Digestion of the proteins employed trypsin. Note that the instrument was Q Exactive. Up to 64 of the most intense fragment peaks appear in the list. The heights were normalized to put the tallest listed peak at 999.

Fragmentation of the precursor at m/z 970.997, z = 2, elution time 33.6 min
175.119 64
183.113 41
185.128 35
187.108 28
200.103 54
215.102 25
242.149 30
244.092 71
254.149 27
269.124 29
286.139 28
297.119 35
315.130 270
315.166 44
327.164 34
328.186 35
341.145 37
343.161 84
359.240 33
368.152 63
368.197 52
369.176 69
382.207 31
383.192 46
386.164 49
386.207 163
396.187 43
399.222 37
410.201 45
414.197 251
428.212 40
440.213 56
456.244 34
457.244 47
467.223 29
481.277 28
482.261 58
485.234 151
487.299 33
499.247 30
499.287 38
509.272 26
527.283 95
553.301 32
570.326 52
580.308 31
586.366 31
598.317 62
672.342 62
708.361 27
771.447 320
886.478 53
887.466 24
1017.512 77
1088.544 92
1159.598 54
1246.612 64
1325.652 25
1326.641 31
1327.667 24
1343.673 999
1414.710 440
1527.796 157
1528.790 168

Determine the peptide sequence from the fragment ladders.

In neutral form, the 2+ precursor at m/z 970.997 has a mass of 1939.979 Da.

y series (read from the C-terminus; start 19.018, water plus a proton):
y1 175.119: +156.101 = R
y3 359.240: +184.121 = tentatively A + L/I, order unknown
y4 487.299: +128.059 = Q
y5 586.366: +99.067 = V
y7 771.447: +185.081 = tentatively A + N, or G + Q, order unknown
y8 886.478: +115.031 = D
y9 1017.512: +131.034 = M
y10 1088.544: +71.032 = A
y11 1159.598: +71.054 = A
y12 1246.612: +87.014 = S
y13 1343.673: +97.061 = P
y14 1414.710: +71.037 = A
y15 1527.796: +113.086 = L/I
Between the last y ion and the whole peptide (MH+): 413.19 = residues not identified by this step

The b series goes from the N-terminus, and its starting value is a proton (1.007):
b ion 200.103: +199.096 = tentatively A + Q, order unknown
b ion 315.130: +115.027 = D
b ion 414.197: +99.067 = V
b ion 527.283: +113.086 = L/I
b ion 598.317: +71.034 = A

These steps get as far as [199.096]DVLAPSAAMD[185.081]VQ[184.121]R, leaving the gaps open. L is written for L/I.

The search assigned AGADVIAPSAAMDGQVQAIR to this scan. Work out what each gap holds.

The gap of 199.096 is AGA, calculated 199.096.
The gap of 185.081 is GQ, calculated 185.080.
The gap of 184.121 is AI, calculated 184.121.
The whole peptide comes to 1939.979 Da, against 1939.979 measured.

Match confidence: high
Marked peaks: 175.119 y1, 185.128 IA internal, 187.108 DV-CO internal, 200.103 b3, 215.102 DV internal, 244.092 GAD internal, 286.139 ADV internal, 297.119 b4-H2O, 315.130 b4, 327.164 APSA internal, 328.186 DVI internal, 343.161 GADV internal, 359.240 y3, 396.187 b5-H2O, 399.222 ADVI internal, 414.197 b5, 487.299 y4, 499.287 a6, 509.272 b6-H2O, 527.283 b6, 570.326 a7, 586.366 y5, 598.317 b7, 672.342 y13^2+, 771.447 y7, 886.478 y8, 1017.512 y9, 1088.544 y10, 1159.598 y11, 1246.612 y12, 1325.652 y13-H2O, 1326.641 y13-NH3, 1343.673 y13, 1414.710 y14, 1527.796 y15, 1528.790 y15 iso1